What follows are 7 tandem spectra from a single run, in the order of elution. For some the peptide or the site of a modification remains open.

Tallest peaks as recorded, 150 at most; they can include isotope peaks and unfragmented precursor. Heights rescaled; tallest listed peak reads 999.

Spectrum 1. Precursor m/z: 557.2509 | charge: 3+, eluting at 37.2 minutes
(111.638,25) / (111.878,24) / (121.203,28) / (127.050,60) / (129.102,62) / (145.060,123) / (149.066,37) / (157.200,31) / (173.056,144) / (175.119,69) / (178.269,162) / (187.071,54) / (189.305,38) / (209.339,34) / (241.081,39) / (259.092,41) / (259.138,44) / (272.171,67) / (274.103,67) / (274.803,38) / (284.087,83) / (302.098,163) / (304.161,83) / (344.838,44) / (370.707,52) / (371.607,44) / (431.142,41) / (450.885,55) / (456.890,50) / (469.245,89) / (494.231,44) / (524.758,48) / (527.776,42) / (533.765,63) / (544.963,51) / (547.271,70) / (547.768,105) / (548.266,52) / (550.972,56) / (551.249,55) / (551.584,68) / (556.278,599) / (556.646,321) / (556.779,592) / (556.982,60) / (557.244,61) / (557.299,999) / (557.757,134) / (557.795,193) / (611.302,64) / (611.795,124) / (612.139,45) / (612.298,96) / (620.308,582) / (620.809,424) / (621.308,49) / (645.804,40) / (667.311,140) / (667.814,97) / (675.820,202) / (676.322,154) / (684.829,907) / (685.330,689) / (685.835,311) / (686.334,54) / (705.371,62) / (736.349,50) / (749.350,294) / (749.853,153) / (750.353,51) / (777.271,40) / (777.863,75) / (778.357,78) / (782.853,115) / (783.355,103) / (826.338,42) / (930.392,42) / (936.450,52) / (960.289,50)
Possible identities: {"DGEEQEEPRGKE[-18.0106]ER": "10%", "DGEEQE[-18.0106]EPRGKEER": "10%", "DGEEQEE[-18.0106]PRGKEER": "10%", "something unlisted": "70%"}
Localization is not certain.
Measured neutral mass: 1668.731 Da
Annotation (first sequence):
m/z 145.060: a2
m/z 173.056: b2
m/z 175.119: y1
m/z 187.071: int(GE)
m/z 241.081: int(E[-18.0106]E)
m/z 259.092: int(EE)
m/z 274.103: a3
m/z 284.087: b3-H2O
m/z 302.098: b3
m/z 304.161: y2
m/z 431.142: b4
m/z 456.890: y11+++
m/z 547.271: y9-H2O++
m/z 547.768: y9-NH3++
m/z 548.266: y9-NH3++ isotope
m/z 551.249: prec-H2O+++
m/z 551.584: prec-H2O+++ isotope
m/z 611.302: y10-H2O++
m/z 611.795: y10-NH3++
m/z 612.298: y10-NH3++ isotope
m/z 620.308: y10++
m/z 620.809: y10++ isotope
m/z 621.308: y10++ 2nd isotope
m/z 675.820: y11-H2O++
m/z 676.322: y11-H2O++ isotope
m/z 684.829: y11++
m/z 685.330: y11++ isotope
m/z 685.835: y11++ 2nd isotope
m/z 686.334: y11++ 3rd isotope
m/z 749.350: y12++
m/z 749.853: y12++ isotope
m/z 750.353: y12++ 2nd isotope
m/z 777.863: y13++

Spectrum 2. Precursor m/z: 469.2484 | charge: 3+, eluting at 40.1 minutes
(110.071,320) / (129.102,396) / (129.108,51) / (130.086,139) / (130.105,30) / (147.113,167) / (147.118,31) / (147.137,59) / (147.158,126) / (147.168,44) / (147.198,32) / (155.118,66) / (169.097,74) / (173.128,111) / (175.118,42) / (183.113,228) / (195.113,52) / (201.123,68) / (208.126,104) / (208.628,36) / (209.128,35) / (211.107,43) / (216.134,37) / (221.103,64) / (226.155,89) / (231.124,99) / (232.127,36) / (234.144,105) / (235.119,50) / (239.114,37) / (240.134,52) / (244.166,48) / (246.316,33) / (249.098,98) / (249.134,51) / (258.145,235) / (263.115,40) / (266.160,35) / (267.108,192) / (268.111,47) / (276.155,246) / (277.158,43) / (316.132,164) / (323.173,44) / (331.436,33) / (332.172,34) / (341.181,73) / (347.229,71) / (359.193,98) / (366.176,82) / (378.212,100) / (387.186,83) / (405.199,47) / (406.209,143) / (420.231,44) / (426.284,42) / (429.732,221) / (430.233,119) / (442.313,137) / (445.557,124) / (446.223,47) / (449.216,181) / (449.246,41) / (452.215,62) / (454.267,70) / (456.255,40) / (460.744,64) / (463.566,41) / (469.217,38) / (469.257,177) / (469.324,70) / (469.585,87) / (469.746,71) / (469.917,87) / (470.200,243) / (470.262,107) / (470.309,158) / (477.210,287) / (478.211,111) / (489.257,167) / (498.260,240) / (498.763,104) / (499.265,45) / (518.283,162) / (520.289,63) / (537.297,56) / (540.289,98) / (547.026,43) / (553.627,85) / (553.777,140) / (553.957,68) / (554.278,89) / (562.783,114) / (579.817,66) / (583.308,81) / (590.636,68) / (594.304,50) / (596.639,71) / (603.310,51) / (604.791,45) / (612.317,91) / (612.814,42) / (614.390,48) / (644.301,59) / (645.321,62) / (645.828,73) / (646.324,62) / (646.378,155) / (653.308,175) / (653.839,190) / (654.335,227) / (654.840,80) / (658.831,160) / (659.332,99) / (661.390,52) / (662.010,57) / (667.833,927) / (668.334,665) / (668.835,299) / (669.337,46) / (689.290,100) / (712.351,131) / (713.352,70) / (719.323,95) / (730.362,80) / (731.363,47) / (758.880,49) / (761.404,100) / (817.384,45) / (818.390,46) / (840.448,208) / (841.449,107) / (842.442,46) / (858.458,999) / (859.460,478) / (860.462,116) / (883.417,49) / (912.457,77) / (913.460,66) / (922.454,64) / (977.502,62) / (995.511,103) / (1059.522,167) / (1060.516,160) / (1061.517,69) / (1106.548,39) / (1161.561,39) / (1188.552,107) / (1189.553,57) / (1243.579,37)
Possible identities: {"VTVE[-18.0106]HPDKLEEK": "75%", "VT[-18.0106]VEHPDKLEEK": "10%", "something unlisted": "15%"}
Localization is not certain.
Measured neutral mass: 1404.723 Da
Annotation (first sequence):
m/z 110.071: imm(H)
m/z 129.102: y1-H2O
m/z 130.086: y1-NH3
m/z 130.105: y1-H2O isotope
m/z 147.113: y1
m/z 173.128: a2
m/z 183.113: b2-H2O
m/z 201.123: b2
m/z 258.145: y2-H2O
m/z 276.155: y2
m/z 277.158: y2 isotope
m/z 323.173: b6++
m/z 341.181: int(PDK)
m/z 387.186: y3-H2O
m/z 405.199: y3
m/z 429.732: y7++
m/z 430.233: y7++ isotope
m/z 449.216: int(TVE[-18.0106]H)
m/z 454.267: int(PDKL)
m/z 489.257: y8-H2O++
m/z 498.260: y8++
m/z 498.763: y8++ isotope
m/z 499.265: y8++ 2nd isotope
m/z 518.283: y4
m/z 553.777: y9++
m/z 554.278: y9++ isotope
m/z 583.308: int(PDKLE)
m/z 594.304: y10-H2O++
m/z 603.310: y10++
m/z 645.321: y11-NH3++
m/z 645.828: y11-NH3++ isotope
m/z 646.378: y5
m/z 653.839: y11++
m/z 654.335: y11++ isotope
m/z 654.840: y11++ 2nd isotope
m/z 712.351: int(PDKLEE)
m/z 713.352: int(PDKLEE) isotope
m/z 761.404: y6
m/z 840.448: y7-H2O
m/z 841.449: y7-H2O isotope
m/z 858.458: y7
m/z 859.460: y7 isotope
m/z 860.462: y7 2nd isotope
m/z 977.502: y8-H2O
m/z 995.511: y8
m/z 1106.548: y9

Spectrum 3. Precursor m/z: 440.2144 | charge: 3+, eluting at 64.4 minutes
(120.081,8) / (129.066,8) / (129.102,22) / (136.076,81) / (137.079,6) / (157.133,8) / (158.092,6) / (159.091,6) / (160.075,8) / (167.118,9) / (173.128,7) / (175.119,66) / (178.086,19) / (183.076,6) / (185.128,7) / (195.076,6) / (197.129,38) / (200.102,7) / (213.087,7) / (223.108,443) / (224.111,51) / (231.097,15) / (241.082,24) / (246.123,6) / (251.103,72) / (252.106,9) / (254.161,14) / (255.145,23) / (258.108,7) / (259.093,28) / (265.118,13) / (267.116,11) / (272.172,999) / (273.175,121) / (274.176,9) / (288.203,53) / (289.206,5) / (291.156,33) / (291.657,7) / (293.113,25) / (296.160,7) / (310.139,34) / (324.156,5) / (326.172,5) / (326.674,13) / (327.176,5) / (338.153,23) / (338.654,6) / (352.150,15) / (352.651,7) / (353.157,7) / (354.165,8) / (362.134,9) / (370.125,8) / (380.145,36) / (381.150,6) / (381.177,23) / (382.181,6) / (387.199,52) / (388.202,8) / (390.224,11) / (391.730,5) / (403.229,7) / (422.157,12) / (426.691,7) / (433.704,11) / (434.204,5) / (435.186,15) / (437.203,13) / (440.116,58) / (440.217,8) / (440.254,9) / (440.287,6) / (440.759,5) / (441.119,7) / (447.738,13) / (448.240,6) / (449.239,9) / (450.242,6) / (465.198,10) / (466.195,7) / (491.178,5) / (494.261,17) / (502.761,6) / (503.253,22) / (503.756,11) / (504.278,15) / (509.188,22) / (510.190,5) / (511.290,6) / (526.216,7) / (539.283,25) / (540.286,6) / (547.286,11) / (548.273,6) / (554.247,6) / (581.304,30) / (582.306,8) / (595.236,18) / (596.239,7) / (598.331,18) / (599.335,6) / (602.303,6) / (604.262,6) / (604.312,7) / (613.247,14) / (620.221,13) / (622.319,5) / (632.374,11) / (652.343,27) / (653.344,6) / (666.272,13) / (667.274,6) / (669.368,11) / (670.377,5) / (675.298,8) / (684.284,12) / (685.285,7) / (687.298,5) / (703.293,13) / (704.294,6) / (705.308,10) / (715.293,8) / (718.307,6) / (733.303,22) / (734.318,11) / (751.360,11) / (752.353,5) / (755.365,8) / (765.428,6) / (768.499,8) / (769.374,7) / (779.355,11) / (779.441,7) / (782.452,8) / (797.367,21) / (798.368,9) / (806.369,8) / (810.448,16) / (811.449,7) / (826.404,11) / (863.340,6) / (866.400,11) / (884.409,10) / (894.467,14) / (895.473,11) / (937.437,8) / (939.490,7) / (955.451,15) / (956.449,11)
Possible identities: {"SYEEE[-18.0106]LAKDPR": "80%", "SYEE[-18.0106]ELAKDPR": "5%", "something unlisted": "15%"}
Localization is not certain.
Measured neutral mass: 1317.621 Da
Annotation (first sequence):
m/z 136.076: imm(Y)
m/z 137.079: imm(Y) isotope
m/z 157.133: int(LA-CO)
m/z 158.092: y1-NH3
m/z 175.119: y1
m/z 185.128: int(LA)
m/z 213.087: int(DP)
m/z 223.108: a2
m/z 224.111: a2 isotope
m/z 231.097: int(EE-CO)
m/z 241.082: int(EE[-18.0106])
m/z 251.103: b2
m/z 252.106: b2 isotope
m/z 254.161: y2-H2O
m/z 255.145: y2-NH3
m/z 259.093: int(EE)
m/z 265.118: int(YE-CO)
m/z 272.172: y2
m/z 273.175: y2 isotope
m/z 274.176: y2 2nd isotope
m/z 293.113: int(YE)
m/z 296.160: int(E[-18.0106]LA)
m/z 352.150: a3
m/z 353.157: a3 isotope
m/z 354.165: int(EE[-18.0106]L)
m/z 362.134: b3-H2O
m/z 370.125: int(EEE[-18.0106])
m/z 380.145: b3
m/z 381.150: b3 isotope
m/z 387.199: y3
m/z 388.202: y3 isotope
m/z 422.157: int(YEE)
m/z 440.217: prec+++
m/z 491.178: b4-H2O
m/z 509.188: b4
m/z 510.190: b4 isotope
m/z 620.221: b5
m/z 705.308: a6
m/z 715.293: b6-H2O
m/z 733.303: b6
m/z 810.448: y7
m/z 811.449: y7 isotope
m/z 939.490: y8

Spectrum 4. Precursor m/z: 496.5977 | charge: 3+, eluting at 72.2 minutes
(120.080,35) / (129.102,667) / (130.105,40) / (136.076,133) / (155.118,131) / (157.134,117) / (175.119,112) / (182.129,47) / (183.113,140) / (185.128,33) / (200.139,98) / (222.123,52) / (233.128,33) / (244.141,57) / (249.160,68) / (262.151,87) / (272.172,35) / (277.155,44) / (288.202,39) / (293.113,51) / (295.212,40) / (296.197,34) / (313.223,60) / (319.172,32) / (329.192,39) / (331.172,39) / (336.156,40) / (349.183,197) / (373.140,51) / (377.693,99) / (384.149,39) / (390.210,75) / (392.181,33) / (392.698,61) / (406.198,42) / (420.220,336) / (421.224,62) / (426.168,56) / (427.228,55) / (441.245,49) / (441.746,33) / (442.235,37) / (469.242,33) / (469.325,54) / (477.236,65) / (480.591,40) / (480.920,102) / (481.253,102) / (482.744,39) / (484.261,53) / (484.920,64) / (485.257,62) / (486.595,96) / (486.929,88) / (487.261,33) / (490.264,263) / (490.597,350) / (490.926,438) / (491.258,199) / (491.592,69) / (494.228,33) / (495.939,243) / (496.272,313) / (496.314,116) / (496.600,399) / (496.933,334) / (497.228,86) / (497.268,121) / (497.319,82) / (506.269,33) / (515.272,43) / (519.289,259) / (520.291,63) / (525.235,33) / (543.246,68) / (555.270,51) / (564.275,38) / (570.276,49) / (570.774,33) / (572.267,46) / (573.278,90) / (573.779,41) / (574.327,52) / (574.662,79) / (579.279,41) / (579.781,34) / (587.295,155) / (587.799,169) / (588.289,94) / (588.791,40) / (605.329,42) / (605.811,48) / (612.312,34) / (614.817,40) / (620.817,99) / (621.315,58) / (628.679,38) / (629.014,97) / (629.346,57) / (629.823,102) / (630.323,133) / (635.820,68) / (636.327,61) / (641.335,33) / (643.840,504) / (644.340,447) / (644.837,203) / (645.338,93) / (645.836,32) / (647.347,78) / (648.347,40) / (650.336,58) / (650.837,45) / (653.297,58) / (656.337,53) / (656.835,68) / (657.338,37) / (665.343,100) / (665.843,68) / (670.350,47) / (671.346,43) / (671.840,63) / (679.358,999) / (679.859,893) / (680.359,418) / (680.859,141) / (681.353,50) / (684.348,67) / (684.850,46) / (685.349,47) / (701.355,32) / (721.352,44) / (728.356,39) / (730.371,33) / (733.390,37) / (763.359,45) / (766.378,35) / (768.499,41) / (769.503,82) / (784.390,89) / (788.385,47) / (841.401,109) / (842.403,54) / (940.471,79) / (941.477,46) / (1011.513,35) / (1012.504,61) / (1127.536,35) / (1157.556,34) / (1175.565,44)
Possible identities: not identified
Measured neutral mass: 1486.771 Da

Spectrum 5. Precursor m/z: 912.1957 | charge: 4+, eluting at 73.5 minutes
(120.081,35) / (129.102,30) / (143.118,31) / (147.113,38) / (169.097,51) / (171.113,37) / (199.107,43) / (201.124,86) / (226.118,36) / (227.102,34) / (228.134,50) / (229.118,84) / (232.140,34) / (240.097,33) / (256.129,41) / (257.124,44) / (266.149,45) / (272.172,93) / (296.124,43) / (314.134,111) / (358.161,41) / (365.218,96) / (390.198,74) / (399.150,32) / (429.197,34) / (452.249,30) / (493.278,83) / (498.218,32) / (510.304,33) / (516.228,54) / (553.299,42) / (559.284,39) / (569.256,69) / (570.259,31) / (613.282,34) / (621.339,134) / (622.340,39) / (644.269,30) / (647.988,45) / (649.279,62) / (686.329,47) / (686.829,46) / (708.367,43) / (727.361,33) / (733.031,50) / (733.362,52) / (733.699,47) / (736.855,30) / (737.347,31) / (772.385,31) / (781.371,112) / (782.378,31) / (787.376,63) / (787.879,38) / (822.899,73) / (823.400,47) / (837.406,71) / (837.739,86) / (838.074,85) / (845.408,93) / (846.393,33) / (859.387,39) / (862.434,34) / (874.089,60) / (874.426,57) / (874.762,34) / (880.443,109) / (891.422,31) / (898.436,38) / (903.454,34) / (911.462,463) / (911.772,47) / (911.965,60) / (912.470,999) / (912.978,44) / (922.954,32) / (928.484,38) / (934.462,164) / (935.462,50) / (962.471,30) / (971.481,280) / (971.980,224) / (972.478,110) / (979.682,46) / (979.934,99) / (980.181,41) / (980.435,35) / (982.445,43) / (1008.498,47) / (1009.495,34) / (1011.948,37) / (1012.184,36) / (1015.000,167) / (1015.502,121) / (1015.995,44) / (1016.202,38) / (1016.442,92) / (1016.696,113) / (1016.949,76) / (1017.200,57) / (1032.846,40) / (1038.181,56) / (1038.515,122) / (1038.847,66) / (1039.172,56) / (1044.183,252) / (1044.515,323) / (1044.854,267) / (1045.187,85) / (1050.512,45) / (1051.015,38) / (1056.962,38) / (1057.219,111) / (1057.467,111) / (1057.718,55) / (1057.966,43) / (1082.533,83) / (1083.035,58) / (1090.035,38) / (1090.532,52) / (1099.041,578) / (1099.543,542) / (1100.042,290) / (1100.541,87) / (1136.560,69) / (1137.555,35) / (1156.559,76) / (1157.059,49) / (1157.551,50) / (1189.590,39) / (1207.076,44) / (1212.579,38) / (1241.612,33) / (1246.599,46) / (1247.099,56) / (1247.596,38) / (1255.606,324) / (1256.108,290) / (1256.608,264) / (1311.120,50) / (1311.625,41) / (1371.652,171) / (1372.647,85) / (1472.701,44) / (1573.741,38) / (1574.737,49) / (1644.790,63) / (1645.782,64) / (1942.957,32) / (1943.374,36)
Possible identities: {"YFWGNLPGMNRPLASTVN[+0.9840]DKLELQEC[+57.0215]LEHGR": "30%", "YFWGNLPGMNRPLASTVNDKLELQ[+0.9840]EC[+57.0215]LEHGR": "20%", "something unlisted": "50%"}
Localization is not certain.
Measured neutral mass: 3644.754 Da
Annotation (first sequence):
m/z 120.081: imm(F)
m/z 232.140: y2
m/z 647.988: y16+++
m/z 781.371: b6
m/z 782.378: b6 isotope
m/z 903.454: b16++
m/z 962.471: y16-H2O++
m/z 971.481: y16++
m/z 971.980: y16++ isotope
m/z 972.478: y16++ 2nd isotope
m/z 1015.000: y17++
m/z 1015.502: y17++ isotope
m/z 1015.995: y17++ 2nd isotope
m/z 1050.512: y18++
m/z 1051.015: y18++ isotope

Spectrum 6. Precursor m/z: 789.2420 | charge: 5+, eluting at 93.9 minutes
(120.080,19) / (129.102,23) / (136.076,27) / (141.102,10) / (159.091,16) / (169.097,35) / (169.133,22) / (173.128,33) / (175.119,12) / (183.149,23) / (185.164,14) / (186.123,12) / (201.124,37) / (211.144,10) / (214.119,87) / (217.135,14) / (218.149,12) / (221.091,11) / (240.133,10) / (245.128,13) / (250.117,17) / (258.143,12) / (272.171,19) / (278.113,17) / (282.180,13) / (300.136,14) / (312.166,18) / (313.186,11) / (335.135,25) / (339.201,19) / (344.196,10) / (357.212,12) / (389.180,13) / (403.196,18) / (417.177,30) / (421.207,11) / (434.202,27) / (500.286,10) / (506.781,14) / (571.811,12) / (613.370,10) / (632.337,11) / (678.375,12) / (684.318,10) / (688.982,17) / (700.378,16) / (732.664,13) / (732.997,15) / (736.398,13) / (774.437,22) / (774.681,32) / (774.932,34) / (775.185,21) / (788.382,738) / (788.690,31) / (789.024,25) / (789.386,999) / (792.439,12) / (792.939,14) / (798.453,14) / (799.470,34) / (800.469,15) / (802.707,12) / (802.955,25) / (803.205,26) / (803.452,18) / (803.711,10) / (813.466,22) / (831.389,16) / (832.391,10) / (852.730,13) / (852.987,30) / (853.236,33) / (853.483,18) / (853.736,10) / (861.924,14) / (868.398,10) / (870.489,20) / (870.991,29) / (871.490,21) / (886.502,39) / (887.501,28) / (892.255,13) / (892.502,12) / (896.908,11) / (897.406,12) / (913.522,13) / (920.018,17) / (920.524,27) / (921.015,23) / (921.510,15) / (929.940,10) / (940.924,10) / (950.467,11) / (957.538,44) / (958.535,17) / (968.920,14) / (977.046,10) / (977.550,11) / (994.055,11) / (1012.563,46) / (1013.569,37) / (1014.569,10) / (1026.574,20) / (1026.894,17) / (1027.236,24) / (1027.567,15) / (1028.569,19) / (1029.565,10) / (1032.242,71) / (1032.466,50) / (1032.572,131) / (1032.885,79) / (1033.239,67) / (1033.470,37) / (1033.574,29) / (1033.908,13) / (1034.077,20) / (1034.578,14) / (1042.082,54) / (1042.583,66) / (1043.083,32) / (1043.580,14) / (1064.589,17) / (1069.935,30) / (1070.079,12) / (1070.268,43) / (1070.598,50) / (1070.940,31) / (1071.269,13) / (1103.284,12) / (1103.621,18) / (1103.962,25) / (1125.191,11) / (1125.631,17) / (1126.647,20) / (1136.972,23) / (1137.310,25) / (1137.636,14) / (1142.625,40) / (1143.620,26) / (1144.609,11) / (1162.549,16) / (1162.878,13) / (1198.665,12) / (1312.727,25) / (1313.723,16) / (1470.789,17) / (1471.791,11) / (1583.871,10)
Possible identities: {"VNYGVTVLPTFK[+42.0106]GQPSKPFVGVLSAGINAASPNKELAK as its M+1 isotope": "50%", "VNYGVTVLPTFKGQPSK[+42.0106]PFVGVLSAGINAASPNKELAK as its M+1 isotope": "40%"}
Localization is not certain.
Measured neutral mass: 3941.174 Da (M+1 peak)
Annotation (first sequence):
m/z 120.080: imm(F)
m/z 129.102: y1-H2O
m/z 136.076: imm(Y)
m/z 186.123: a2
m/z 201.124: y2-NH3
m/z 214.119: b2
m/z 218.149: y2
m/z 240.133: int(GVT-H2O)
m/z 258.143: int(GVT)
m/z 313.186: int(PSK)
m/z 335.135: int(NYG)
m/z 344.196: int(PFV)
m/z 357.212: int(GVTV)
m/z 417.177: b4-NH3
m/z 421.207: int(YGVT)
m/z 434.202: b4
m/z 500.286: int(PFVGV)
m/z 571.811: y11++
m/z 613.370: int(PFVGVL)
m/z 792.439: y16++
m/z 792.939: y16++ isotope
m/z 799.470: y7
m/z 800.469: y7 isotope
m/z 870.489: y18++
m/z 870.991: y18++ isotope
m/z 871.490: y18++ 2nd isotope
m/z 886.502: y8
m/z 887.501: y8 isotope
m/z 920.018: y19++
m/z 920.524: y19++ isotope
m/z 957.538: y9
m/z 958.535: y9 isotope
m/z 1026.574: b10-H2O
m/z 1028.569: y10
m/z 1029.565: y10 isotope
m/z 1042.082: y21++
m/z 1042.583: y21++ isotope
m/z 1043.083: y21++ 2nd isotope
m/z 1043.580: y21++ 3rd isotope
m/z 1103.284: y32+++
m/z 1103.621: y32+++ isotope
m/z 1103.962: y32+++ 2nd isotope
m/z 1136.972: y33+++
m/z 1137.310: y33+++ isotope
m/z 1137.636: y33+++ 2nd isotope
m/z 1142.625: y11
m/z 1143.620: y11 isotope
m/z 1312.727: y13
m/z 1313.723: y13 isotope
m/z 1470.789: y15
m/z 1471.791: y15 isotope
m/z 1583.871: y16

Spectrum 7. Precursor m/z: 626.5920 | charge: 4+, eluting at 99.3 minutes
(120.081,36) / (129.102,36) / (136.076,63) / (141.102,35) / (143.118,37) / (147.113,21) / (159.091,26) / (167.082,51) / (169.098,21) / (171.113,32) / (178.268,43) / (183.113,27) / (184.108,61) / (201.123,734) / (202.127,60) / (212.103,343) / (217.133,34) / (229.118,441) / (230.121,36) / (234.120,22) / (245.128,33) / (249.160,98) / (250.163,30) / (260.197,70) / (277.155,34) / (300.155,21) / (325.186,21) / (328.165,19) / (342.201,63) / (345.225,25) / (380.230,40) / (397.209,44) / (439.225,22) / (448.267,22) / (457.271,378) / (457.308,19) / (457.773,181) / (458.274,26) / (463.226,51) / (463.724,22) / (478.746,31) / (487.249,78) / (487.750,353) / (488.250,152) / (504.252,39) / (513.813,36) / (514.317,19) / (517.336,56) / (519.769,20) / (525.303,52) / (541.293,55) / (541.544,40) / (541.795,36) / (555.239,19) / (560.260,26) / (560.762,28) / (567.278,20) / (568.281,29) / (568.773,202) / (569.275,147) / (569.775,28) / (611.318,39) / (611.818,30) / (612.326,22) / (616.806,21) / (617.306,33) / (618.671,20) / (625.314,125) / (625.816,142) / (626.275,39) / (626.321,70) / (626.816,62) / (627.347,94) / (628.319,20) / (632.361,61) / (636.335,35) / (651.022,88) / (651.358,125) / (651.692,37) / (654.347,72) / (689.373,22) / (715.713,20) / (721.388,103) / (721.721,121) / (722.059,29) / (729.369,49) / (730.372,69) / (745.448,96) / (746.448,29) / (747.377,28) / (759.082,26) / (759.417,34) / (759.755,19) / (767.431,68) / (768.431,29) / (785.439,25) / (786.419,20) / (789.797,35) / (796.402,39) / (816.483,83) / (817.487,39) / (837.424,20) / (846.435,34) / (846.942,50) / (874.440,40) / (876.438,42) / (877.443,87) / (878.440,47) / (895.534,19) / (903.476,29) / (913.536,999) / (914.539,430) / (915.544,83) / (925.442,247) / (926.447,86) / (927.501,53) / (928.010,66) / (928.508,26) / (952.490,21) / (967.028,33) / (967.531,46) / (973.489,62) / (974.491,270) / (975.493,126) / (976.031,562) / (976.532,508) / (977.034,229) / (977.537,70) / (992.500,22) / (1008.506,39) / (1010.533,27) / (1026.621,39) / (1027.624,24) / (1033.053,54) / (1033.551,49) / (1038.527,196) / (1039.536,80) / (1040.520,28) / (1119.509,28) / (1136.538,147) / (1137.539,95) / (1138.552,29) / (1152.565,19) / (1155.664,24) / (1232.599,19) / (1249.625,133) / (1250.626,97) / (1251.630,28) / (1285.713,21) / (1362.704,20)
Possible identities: {"DLLPNPPK[+57.0215]TWEEIPALDKELK": "70%", "something unlisted": "30%"}
Measured neutral mass: 2502.339 Da
Annotation:
m/z 129.102: y1-H2O
m/z 141.102: int(PA-CO)
m/z 147.113: y1
m/z 159.091: imm(W)
m/z 169.098: int(PA)
m/z 184.108: int(PN-CO)
m/z 201.123: a2
m/z 202.127: a2 isotope
m/z 212.103: int(PN)
m/z 229.118: b2
m/z 230.121: b2 isotope
m/z 260.197: y2
m/z 300.155: int(ALD)
m/z 325.186: int(LPN)
m/z 342.201: b3
m/z 380.230: int(PPK[+57.0215])
m/z 397.209: int(PALD)
m/z 448.267: y8-H2O++
m/z 457.271: y8++
m/z 457.773: y8++ isotope
m/z 458.274: y8++ 2nd isotope
m/z 513.813: y9++
m/z 514.317: y9++ isotope
m/z 517.336: y4
m/z 525.303: int(PALDK)
m/z 541.293: y18++++
m/z 541.544: y18++++ isotope
m/z 541.795: y18++++ 2nd isotope
m/z 618.671: y15+++
m/z 632.361: y5
m/z 651.022: y16+++
m/z 651.358: y16+++ isotope
m/z 651.692: y16+++ 2nd isotope
m/z 654.347: int(PALDKE)
m/z 721.388: y18+++
m/z 721.721: y18+++ isotope
m/z 722.059: y18+++ 2nd isotope
m/z 730.372: b7-NH3
m/z 745.448: y6
m/z 746.448: y6 isotope
m/z 759.082: y19+++
m/z 759.417: y19+++ isotope
m/z 759.755: y19+++ 2nd isotope
m/z 786.419: y13++
m/z 796.402: int(PPK[+57.0215]TWE)
m/z 816.483: y7
m/z 817.487: y7 isotope
m/z 913.536: y8
m/z 914.539: y8 isotope
m/z 915.544: y8 2nd isotope
m/z 927.501: y15++
m/z 928.010: y15++ isotope
m/z 928.508: y15++ 2nd isotope
m/z 967.028: y16-H2O++
m/z 967.531: y16-H2O++ isotope
m/z 976.031: y16++
m/z 976.532: y16++ isotope
m/z 977.034: y16++ 2nd isotope
m/z 977.537: y16++ 3rd isotope
m/z 1026.621: y9
m/z 1027.624: y9 isotope
m/z 1033.053: y17++
m/z 1033.551: y17++ isotope
m/z 1155.664: y10

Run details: The specimen is from Homo sapiens. DNMT3A1(1-427):H3Kc36me2 nucleosome complex cross-linked with EDC/sulfo-NHS, high-MW SDS-PAGE bands excised, trypsin digested, StageTip desalted; EASY-Spray 50 cm C18 nanoLC, Orbitrap Fusion Lumos, DDA, HCD, high/high acquisition. Sample conditions: material: recombinant DNMT3A1 (1-427) in complex with H3Kc36me2 nucleosomes; treatment: EDC/sulfo-NHS cross-linking; extract: gel bands above DNMT3A1 1-427, tryptic digest. Digest: trypsin. Instrument used: Orbitrap Fusion Lumos.